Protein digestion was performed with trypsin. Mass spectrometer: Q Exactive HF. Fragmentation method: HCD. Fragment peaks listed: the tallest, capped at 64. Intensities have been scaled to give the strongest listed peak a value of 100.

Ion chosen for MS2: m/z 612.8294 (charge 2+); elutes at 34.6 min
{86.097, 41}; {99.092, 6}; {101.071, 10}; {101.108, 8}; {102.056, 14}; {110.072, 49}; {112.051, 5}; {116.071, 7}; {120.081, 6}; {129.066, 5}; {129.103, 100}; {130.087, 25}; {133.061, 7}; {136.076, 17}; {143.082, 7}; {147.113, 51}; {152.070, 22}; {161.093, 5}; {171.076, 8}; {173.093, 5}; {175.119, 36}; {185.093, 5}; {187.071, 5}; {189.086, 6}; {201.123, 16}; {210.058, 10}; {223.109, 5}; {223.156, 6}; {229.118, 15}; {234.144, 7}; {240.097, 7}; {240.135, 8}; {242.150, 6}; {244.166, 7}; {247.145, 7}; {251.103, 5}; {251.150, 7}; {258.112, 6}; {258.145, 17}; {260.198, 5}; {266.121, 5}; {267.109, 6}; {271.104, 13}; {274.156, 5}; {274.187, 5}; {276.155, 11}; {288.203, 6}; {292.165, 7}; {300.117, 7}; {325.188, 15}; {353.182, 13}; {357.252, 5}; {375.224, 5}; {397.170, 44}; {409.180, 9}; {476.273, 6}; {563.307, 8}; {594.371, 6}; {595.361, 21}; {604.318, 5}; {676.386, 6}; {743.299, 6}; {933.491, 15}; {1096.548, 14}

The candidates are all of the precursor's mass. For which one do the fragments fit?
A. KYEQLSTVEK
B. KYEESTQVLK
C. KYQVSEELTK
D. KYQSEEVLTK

A, sequence KYEQLSTVEK. The b and y ion matches total 9 for A, 5 for B, 4 for C and 4 for D.

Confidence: 99%
Labelled peaks: 86.097 L/I immonium, 101.071 Q immonium, 101.108 a1, 102.056 E immonium, 129.103 y1-H2O, 130.087 y1-NH3, 136.076 Y immonium, 147.113 y1, 258.145 y2-H2O, 274.156 b2-H2O, 276.155 y2, 292.165 b2, 375.224 y3, 476.273 y4, 563.307 y5, 604.318 p-NH3++, 676.386 y6, 933.491 y8, 1096.548 y9